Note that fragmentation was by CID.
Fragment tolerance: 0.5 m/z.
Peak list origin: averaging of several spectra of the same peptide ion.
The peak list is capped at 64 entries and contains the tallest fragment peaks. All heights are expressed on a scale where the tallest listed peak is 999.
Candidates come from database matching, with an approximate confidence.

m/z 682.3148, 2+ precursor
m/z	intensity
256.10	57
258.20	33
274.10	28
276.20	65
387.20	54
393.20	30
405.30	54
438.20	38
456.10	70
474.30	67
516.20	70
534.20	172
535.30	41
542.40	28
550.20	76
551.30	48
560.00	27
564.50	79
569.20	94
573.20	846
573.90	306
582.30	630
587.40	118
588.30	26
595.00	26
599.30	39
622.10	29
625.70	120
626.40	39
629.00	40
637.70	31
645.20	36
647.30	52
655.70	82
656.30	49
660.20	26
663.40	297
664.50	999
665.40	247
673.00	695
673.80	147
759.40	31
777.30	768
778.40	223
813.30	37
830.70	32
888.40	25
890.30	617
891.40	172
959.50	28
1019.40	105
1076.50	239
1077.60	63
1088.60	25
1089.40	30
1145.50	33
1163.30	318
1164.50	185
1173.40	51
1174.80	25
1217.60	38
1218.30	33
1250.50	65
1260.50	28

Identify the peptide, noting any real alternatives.
LSSGEINEEEEK
ID confidence: almost certain

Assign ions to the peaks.
y2+ (276.20), y3+ (405.30), y4+ (534.20), y5+ (663.40), y6+ (777.30), y7+ (890.30), y8+ (1019.40), y9+ (1076.50), y10+ (1163.30), y10++ (582.30), y11+ (1250.50), y11++ (625.70), b5+ (474.30), b6+ (587.40), b9+ (959.50), b10+ (1088.60), b11+ (1217.60), y2-H2O+ (258.20), y3-H2O+ (387.20), y4-H2O+ (516.20), y5-H2O+ (645.20), y6-H2O+ (759.40), y10-H2O+ (1145.50), y10-H2O++ (573.20), b5-H2O+ (456.10), b6-H2O+ (569.20), b8-NH3+ (813.30), precursor-H2O++ (673.00), y4+ isotope (535.30), b6+ isotope (588.30), y6+ isotope (778.40), y7+ isotope (891.40), y9+ isotope (1077.60), y10+ isotope (1164.50)